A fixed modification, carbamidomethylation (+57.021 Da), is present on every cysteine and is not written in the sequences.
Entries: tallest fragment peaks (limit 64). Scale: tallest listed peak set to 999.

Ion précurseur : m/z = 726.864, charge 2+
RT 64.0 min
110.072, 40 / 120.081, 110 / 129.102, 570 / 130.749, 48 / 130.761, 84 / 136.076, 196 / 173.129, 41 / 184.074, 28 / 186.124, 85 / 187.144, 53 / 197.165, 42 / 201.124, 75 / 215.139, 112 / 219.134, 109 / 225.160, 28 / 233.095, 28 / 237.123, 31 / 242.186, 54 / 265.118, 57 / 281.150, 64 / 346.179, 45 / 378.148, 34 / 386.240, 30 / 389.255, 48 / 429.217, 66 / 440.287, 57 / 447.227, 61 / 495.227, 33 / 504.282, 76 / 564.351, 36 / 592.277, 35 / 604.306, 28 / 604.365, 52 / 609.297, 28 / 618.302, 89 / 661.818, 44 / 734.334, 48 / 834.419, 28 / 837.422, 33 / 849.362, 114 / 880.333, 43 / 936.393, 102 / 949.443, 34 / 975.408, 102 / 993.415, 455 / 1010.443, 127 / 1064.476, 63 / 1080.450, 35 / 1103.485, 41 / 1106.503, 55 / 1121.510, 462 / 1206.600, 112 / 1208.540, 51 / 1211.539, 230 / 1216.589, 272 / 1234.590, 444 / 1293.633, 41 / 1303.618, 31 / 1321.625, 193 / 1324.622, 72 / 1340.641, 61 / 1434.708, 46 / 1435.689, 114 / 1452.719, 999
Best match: KLFDDDDSGKISL [0.99]
Modifications: none
Formula: C63H101N15O24
Monoisotopic mass: 1451.7144 Da
Source protein: Centrin-3 (CETN3, O15182)
Protein positions: 108-120
Organism: Homo sapiens
Observed mass: 1451.713 Da
Residues whose order the peaks leave open: none
Ions assigned:
* 120.081 = immonium F
* 186.124 = int(GK)
* 201.124 = y2-H2O+
* 219.134 = y2+
* 225.160 = b2-NH3+
* 242.186 = b2+
* 386.240 = int(SGKI)
* 389.255 = b3+
* 504.282 = b4+
* 604.365 = y6+
* 734.334 = b6+
* 834.419 = y8+
* 849.362 = b7+
* 936.393 = b8+
* 949.443 = y9+
* 975.408 = b9-H2O+
* 993.415 = b9+
* 1064.476 = y10+
* 1121.510 = b10+
* 1206.600 = a11+
* 1211.539 = y11+
* 1216.589 = b11-H2O+
* 1234.590 = b11+
* 1293.633 = a12+
* 1303.618 = b12-H2O+
* 1321.625 = b12+
* 1324.622 = y12+
* 1452.719 = prec+

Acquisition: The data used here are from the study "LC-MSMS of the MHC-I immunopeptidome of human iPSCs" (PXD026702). Origin (species): Homo sapiens. A protease was not used on the sample before the peptides were measured. The instrument in this experiment was Q Exactive HF.